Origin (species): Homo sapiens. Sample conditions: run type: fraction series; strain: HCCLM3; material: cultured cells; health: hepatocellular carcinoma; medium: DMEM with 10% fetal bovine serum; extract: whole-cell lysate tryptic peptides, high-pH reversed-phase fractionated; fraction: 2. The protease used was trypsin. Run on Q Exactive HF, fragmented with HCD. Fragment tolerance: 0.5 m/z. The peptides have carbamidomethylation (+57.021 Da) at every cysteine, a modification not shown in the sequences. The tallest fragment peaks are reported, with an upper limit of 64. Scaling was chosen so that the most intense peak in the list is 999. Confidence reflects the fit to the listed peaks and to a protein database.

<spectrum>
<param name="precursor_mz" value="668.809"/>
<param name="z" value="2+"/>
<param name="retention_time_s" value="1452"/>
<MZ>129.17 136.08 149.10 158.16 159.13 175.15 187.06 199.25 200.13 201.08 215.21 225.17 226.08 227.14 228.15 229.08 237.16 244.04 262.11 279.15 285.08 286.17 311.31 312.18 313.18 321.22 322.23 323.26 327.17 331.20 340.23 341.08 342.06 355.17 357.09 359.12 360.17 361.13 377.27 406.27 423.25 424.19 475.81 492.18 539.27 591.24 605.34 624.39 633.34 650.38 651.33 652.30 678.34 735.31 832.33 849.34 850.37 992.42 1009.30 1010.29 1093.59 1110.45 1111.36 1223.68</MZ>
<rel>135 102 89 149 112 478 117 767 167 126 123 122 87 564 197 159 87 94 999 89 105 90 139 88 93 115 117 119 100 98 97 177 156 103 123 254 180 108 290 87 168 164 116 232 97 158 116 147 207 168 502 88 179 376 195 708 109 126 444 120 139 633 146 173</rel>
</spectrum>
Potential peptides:
1. ILTCNGSVDDSR - 0.99
Modifications: only the fixed ones
Molecular formula: C52H89N17O22S
Calculated monoisotopic mass: 1335.6089 Da
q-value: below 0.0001
Observed mass: 1335.603 Da
Peak identities:
* 175.15 = y1
* 262.11 = y2
* 377.27 = y3
* 492.18 = y4
* 591.24 = y5
* 678.34 = y6
* 735.31 = y7
* 849.34 = y8
* 1009.30 = y9
* 1110.45 = y10
* 227.14 = b2
* 832.33 = y8-NH3
* 199.25 = a2
* 359.12 = y3-H2O or y7-H2O^2
* 850.37 = y8 isotope
* 1010.29 = y9 isotope
* 1111.36 = y10 isotope